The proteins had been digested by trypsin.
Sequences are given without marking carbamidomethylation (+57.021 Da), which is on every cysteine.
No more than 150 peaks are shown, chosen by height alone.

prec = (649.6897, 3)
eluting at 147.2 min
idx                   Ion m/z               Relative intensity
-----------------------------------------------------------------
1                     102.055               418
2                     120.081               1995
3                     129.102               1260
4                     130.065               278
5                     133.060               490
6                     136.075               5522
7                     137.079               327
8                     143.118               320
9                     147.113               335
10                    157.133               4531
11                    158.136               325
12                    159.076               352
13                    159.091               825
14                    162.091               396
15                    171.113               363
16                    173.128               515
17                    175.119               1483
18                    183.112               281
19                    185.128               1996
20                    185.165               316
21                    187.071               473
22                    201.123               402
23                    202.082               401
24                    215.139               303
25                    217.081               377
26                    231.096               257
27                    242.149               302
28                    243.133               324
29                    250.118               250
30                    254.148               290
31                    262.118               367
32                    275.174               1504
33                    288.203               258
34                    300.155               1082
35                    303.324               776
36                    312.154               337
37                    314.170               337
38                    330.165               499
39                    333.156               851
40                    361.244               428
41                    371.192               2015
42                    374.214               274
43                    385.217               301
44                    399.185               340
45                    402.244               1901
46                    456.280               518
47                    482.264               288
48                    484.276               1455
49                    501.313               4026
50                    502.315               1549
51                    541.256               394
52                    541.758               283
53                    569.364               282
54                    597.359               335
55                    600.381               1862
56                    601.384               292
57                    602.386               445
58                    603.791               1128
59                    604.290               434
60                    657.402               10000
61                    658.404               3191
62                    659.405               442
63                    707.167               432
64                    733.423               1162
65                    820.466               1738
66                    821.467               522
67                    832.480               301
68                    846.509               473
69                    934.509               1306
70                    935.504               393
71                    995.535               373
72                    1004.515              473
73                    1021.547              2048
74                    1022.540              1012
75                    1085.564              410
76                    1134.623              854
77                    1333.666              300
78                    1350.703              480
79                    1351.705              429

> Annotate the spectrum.
y1 +R (175.12) | y2 +I (288.20) | y3 +N (402.24) | y4 +V (501.31) | y5 +V (600.38) | y6 +G (657.40) | y7 +Y (820.47) | y8 +N (934.51) | y9 +S (1021.55) | y10 +L (1134.62) | y12 +SE (1350.70) | b2 +AI (185.13) | b3 +E (314.17) | b4 +G (371.19) | b5 +I (484.28) | b6 +I (597.36) | y3-17 (385.22) | y9-17 (1004.52) | y12-17 (1333.67) | b10-18 (995.54) | a2 (157.13) | a5 (456.28) | a6 (569.36) | int GI-28 (143.12) | int EG-28 (159.08) | int GI (171.11) | int IS-28 (173.13) | int IS-18 (183.11) | int EG (187.07) | int IS (201.12) | int SN (202.08) | int IE-28 (215.14) | int SE (217.08) | int IE (243.13) | int IEG (300.16) | int ISE-18 (312.15) | int ISE (330.17) | imm(E) (102.06) | imm(Y) (136.08) | imm(Y) M+1 (137.08) | a2 M+1 (158.14) | y4 M+1 (502.32) | y5 M+1 (601.38) | y6 M+1 (658.40) | y6 M+2 (659.41) | y7 M+1 (821.47) | y8 M+1 (935.50) | y12 M+1 (1351.71)

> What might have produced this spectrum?
AIEGIISELSNYGVVNIR
Estimated confidence: 0.99

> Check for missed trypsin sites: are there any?
No site was missed.